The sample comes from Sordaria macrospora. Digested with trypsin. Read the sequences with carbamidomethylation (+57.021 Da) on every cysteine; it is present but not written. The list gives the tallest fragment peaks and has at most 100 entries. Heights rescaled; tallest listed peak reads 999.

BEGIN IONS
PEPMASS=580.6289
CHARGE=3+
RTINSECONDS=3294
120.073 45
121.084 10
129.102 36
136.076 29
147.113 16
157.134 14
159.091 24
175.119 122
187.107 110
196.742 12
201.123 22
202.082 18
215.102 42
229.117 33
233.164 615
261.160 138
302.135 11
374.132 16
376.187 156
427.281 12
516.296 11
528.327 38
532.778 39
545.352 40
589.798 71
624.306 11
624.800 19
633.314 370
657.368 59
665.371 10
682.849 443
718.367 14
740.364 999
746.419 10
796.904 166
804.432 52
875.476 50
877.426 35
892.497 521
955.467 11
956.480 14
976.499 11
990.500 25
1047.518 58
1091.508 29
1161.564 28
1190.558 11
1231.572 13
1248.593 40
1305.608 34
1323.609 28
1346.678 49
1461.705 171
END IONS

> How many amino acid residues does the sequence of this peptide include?
Residues: 15.

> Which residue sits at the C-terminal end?
Arginine (R).

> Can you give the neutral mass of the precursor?
1738.865 Da, obtained as 3 × (m/z − 1.00728).

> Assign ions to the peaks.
{"175.119": "y1", "545.352": "y4", "892.497": "y7", "532.778": "y9²⁺", "589.798": "y10²⁺", "633.314": "y11²⁺", "682.849": "y12²⁺", "740.364": "y13²⁺", "796.904": "y14²⁺", "261.160": "b2", "376.187": "b3", "427.281": "y3-NH3", "528.327": "y4-NH3", "657.368": "y5-NH3", "804.432": "y6-NH3", "875.476": "y7-NH3", "990.500": "y8-NH3", "1047.518": "y9-NH3", "1161.564": "y10-NH3", "1248.593": "y11-NH3", "624.306": "y11-H2O²⁺", "624.800": "y11-NH3²⁺", "1346.678": "y12-H2O", "1461.705": "y13-H2O", "233.164": "a2", "187.107": "internal VS", "201.123": "internal LD-CO", "202.082": "internal SN", "215.102": "internal DV", "229.117": "internal LD", "302.135": "internal DVS", "374.132": "internal SNGD"}

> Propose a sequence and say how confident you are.
FLDVSNGDAFETLRR
Chance of being right: 99%

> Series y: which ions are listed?
y1, y4, y7, y9, y10, y11, y12, y13 and y14.

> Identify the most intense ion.
m/z 740.364 represents y13²⁺, namely the last 13 residues (DVSNGDAFETLRR), charge 2+.